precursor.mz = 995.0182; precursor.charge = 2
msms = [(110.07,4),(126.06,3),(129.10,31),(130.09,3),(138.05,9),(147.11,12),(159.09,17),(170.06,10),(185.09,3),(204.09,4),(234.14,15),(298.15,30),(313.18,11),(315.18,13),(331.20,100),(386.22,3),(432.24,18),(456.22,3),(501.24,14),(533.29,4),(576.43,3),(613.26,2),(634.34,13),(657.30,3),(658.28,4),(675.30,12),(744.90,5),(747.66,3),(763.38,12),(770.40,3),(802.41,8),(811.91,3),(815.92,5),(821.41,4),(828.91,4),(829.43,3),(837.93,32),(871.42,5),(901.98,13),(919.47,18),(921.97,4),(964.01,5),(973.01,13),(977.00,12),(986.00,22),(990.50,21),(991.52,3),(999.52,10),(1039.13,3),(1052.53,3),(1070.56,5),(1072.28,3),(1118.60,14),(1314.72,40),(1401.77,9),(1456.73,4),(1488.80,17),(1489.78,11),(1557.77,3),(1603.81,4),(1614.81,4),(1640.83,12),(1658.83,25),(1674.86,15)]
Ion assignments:
| m/z | ion |
|---|---|
| 147.11 | y1+ |
| 234.14 | y2+ |
| 331.20 | y3+ |
| 432.24 | y4+ |
| 533.29 | y5+ |
| 634.34 | y6+ |
| 763.38 | y7+ |
| 919.47 | y9+ |
| 990.50 | y10+ |
| 1118.60 | y11+ |
| 1314.72 | y13+ |
| 1401.77 | y14+ |
| 1488.80 | y15+ |
| 744.90 | y15++ |
| 1603.81 | y16+ |
| 802.41 | y16++ |
| 1674.86 | y17+ |
| 837.93 | y17++ |
| 901.98 | y18++ |
| 315.18 | b2+ |
| 386.22 | b3+ |
| 501.24 | b4+ |
| 675.30 | b6+ |
| 871.42 | b8+ |
| 999.52 | b9+ |
| 1070.56 | b10+ |
| 1456.73 | b14+ |
| 1658.83 | b16+ |
| 921.97 | b18++ |
| 129.10 | y1-H2O+ |
| 130.09 | y1-NH3+ |
| 313.18 | y3-H2O+ |
| 828.91 | y17-H2O++ |
| 298.15 | b2-NH3+ |
| 657.30 | b6-H2O+ |
| 658.28 | b6-NH3+ |
| 770.40 | b15-H2O++ |
| 1640.83 | b16-H2O+ |
| 821.41 | b16-NH3++ |
| 986.00 | prec-H2O++ |
| 185.09 | internal SP |
| 159.09 | Imm-W |
Proposed peptide: WKADSSPVKAGVETTTPSK
Match probability: 99%
Also possible: n/a
Elemental formula: C87H141N23O30
Precursor error: +0.2 ppm
Order taken from the database: P7-V8, G11-V12

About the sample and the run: The sample derives from Homo sapiens. Sample details: material: urine; clinical group: healthy; extract: protein fraction (ultrafiltration retentate, digested); fraction: fraction 7-9; method: LC-MS/MS, Q Exactive. The technique used to fragment the peptides was HCD.